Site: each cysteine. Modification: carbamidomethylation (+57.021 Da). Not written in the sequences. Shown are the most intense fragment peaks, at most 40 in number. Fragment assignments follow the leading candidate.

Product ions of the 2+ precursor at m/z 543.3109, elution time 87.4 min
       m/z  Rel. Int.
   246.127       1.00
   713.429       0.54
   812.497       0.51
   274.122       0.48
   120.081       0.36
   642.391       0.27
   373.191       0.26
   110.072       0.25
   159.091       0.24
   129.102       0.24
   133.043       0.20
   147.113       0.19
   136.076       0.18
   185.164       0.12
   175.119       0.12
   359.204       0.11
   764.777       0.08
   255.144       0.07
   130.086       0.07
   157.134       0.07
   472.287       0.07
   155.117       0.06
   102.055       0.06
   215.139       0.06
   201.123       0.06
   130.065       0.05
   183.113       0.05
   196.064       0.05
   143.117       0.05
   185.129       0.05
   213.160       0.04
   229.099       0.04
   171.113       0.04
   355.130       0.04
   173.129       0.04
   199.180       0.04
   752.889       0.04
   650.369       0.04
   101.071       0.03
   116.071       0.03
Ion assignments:
175.119 y1 +R
359.204 y3 +SP
472.287 y4 +L
642.391 y6 +GL
713.429 y7 +A
812.497 y8 +V
274.122 b2 +CL
373.191 b3 +V
255.144 y2-NH3
133.043 a1
246.127 a2
143.117 internal VA-CO
171.113 internal VA
173.129 internal LS-CO
183.113 internal LS-H2O
185.164 internal LV-CO
201.123 internal LS
213.160 internal LV
Putative IDs:
1. CLVAGLLSPR: high, 99%
Modified residues: only the fixed ones | Elemental formula: C47H84N14O13S | Share of listed intensity explained: 64% | Bond coverage: 6 of 9 | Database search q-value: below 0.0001 | Protein: Protein ELYS (Ahctf1, Q8CJF7) | Residues: 521-530 | Taxon: Mus musculus | Residues the ladder does not order: C1-L2, G5-L6, S8-P9

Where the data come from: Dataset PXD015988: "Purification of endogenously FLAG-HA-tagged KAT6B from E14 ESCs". Origin (species): Mus musculus. Sample conditions: strain: E14 embryonic stem cells; material: nuclear extract; genotype: endogenous N-terminal FLAG-HA-tagged Kat6b; treatment: FLAG affinity purification, bait KAT6B; extract: anti-FLAG pull-down eluate, in-gel trypsin digest. Digestion: trypsin. Fragmentation was carried out by HCD, with Orbitrap Fusion Lumos as the instrument.